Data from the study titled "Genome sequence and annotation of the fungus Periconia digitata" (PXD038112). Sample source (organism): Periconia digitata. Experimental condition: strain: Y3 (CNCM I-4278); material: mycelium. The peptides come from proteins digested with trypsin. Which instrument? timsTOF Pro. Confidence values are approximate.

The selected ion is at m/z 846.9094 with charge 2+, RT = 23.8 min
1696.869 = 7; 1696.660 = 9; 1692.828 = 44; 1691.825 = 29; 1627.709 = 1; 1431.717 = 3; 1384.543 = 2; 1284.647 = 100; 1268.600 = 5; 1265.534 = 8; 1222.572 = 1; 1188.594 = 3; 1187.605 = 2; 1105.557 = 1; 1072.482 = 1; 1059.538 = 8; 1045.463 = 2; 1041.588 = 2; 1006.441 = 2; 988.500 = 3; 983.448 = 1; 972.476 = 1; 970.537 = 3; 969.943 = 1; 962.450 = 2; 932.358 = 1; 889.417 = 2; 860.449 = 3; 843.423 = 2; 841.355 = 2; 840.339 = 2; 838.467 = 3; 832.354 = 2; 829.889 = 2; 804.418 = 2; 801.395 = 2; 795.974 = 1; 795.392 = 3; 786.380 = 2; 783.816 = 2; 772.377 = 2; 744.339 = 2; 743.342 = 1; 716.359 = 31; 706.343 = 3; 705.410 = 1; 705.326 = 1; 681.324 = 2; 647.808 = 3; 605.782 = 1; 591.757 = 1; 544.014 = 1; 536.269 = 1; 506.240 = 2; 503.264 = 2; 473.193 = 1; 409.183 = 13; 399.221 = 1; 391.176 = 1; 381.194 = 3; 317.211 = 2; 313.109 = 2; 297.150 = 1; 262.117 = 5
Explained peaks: 317.211: y3 +VAK, 860.449: y8, 988.500: y9 +Q, 1059.538: y10 +A, 1187.605: y11 +Q, 1284.647: y12 +P, 1431.717: y13 +F, 716.359: y13^2, 262.117: b2 +NF, 409.183: b3 +F, 506.240: b4 +P, 705.326: b6 +QA, 843.423: y8-17, 391.176: b3-18, 1072.482: b9-17, 381.194: a3, 1692.828: prec, 681.324: int(PQAQQQ)
Best candidate: NFFPQAQQQTADVAK - probable
Modifications: none | Formula: C75H113N21O24 | Theoretical neutral mass: 1691.8267 Da | Error: -13.3 ppm | Share of listed intensity explained: 63% | Cleavages seen: 7 of 14 | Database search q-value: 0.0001 | Measured neutral mass: 1691.804 Da